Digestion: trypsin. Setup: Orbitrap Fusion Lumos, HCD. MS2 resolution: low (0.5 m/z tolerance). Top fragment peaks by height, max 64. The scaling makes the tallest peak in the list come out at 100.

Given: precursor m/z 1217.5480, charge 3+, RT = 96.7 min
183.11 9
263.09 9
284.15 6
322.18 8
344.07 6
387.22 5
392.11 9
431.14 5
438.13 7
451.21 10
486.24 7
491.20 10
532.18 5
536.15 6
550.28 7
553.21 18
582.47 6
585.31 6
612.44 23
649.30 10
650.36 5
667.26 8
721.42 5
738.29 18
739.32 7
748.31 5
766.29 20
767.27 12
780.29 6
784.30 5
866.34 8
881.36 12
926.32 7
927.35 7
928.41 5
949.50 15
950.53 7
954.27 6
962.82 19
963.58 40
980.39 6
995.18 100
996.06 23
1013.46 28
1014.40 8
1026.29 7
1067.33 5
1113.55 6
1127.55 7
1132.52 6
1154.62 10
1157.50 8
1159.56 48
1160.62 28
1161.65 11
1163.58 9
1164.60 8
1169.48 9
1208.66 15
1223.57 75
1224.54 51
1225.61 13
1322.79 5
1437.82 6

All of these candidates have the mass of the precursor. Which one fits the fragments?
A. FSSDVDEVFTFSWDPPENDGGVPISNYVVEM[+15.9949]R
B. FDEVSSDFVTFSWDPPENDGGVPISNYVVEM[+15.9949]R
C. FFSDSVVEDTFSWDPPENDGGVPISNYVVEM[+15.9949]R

Which one? B, FDEVSSDFVTFSWDPPENDGGVPISNYVVEM[+15.9949]R.

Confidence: 99%
Peak labels: 322.18: y2+, 451.21: y3+, 550.28: y4+, 649.30: y5+, 926.32: y7+, 1013.46: y8+, 1223.57: y10+, 612.44: y10++, 1322.79: y11+, 995.18: y18++, 263.09: b2+, 392.11: b3+, 491.20: b4+, 780.29: b7+, 927.35: b8+, 1026.29: b9+, 532.18: y4-H2O+, 650.36: y5+ isotope, 928.41: b8+ isotope, 1014.40: y8+ isotope, 1224.54: y10+ isotope